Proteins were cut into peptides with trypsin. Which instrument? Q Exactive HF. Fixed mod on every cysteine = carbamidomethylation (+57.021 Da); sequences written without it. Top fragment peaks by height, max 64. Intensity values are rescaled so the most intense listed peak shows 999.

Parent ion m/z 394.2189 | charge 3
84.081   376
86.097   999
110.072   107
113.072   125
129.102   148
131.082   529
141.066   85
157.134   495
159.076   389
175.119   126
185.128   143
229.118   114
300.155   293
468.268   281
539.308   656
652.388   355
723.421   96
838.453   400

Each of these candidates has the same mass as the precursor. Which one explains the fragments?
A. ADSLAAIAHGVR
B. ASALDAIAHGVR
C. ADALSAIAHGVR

Candidate B, ASALDAIAHGVR. Ion matches (b and y): 5 for A, 7 for B and 5 for C.

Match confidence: secure
Marked peaks:
86.097,L/I immonium
110.072,H immonium
131.082,a(2)
141.066,b(2)-H2O
157.134,internal-AL-CO
159.076,b(2)
175.119,y(1)
185.128,internal-AL
229.118,internal-LD
300.155,internal-ALD
468.268,y(4)
539.308,y(5)
652.388,y(6)
723.421,y(7)
838.453,y(8)